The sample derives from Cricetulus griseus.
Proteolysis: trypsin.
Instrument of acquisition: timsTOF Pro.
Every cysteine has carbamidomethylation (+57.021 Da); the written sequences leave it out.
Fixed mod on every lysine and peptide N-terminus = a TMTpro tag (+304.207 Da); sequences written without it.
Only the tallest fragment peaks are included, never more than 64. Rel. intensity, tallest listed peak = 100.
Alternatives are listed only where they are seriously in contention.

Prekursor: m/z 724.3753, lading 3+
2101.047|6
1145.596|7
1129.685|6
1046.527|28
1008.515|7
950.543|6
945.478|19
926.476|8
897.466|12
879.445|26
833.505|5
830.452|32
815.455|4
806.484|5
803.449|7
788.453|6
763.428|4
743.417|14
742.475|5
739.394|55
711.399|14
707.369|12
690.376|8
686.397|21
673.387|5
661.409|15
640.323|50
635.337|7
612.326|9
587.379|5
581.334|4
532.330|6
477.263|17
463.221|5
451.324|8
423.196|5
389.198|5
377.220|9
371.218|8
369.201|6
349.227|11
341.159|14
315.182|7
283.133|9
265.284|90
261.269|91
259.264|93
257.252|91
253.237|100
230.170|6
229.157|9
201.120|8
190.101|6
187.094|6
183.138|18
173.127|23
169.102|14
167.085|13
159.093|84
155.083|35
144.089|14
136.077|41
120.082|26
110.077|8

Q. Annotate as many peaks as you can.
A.
- imm(W), 159.093
- b4, 739.394
- b3, 640.323
- imm(Y), 136.077
- y8, 830.452
- y10, 1046.527
- imm(F), 120.082
- y6, 686.397
- y9, 945.478
- b2, 477.263
- y7, 743.417
- a4, 711.399
- a3, 612.326
- b6-H2O, 1008.515
- y11, 1145.596

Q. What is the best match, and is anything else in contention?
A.
  GDYVWTVTDSGPGPLFR	99%